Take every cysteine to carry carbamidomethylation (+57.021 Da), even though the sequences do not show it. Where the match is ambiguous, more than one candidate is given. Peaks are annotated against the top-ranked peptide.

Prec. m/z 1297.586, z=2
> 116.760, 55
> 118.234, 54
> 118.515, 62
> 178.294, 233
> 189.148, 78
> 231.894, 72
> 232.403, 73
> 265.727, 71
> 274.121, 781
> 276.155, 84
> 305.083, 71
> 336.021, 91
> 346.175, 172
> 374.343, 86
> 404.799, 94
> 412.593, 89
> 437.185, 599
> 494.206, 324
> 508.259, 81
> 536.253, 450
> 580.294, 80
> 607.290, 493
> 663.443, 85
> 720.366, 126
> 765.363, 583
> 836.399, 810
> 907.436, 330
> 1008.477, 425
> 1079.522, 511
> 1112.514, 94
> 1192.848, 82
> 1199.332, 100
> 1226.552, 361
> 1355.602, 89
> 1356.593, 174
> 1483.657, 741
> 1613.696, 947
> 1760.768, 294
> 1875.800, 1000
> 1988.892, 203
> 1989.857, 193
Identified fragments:
y(2) 276.155
y(7) 765.363
y(8) 836.399
y(9) 907.436
y(10) 1008.477
y(11) 1079.522
y(12) 1226.552
y(13) 1355.602
y(14) 1483.657
b(2) 274.121
b(3) 437.185
b(4) 536.253
b(5) 607.290
a(4) 508.259
int. CYVA 494.206
First choice: LCYVALDFEQEM(+15.99)ATAASSSS(+27.99)LEK
Estimated probability: 20%
Runners-up: LCYVALDFEQEM(+15.99)ATAAS(+27.99)SSSLEK [20%]; LCYVALDFEQEM(+15.99)ATAASS(+27.99)SSLEK [20%]; LCYVALDFEQEM(+15.99)ATAASSS(+27.99)SLEK [20%]
Same sequence; the site is what is uncertain.
Precursor neutral mass: 2593.157 Da

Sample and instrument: Source organism: Mus musculus. The study identifies proteins interacting with the coinhibitory receptor PD-1 in primary mouse CD4+ effector T cells by affinity purification of endogenously Twin-Strep-tagged PD-1 followed by mass spectrometry. Cells from PD-1-OST knock-in mice and from wild-type control mice were left unstimulated or treated with pervanadate for 2, 5 or 15 min, in three independent biological replicates. Recorded for this sample: material: CD4+ effector T cells; extract: Strep-Tactin affinity purification of PD-1 complexes. Enzymatic digestion was performed using trypsin. Instrument of acquisition: Orbitrap Fusion Lumos. Fragment m/z values are singly charged equivalents where a charge could be assigned, and as recorded otherwise.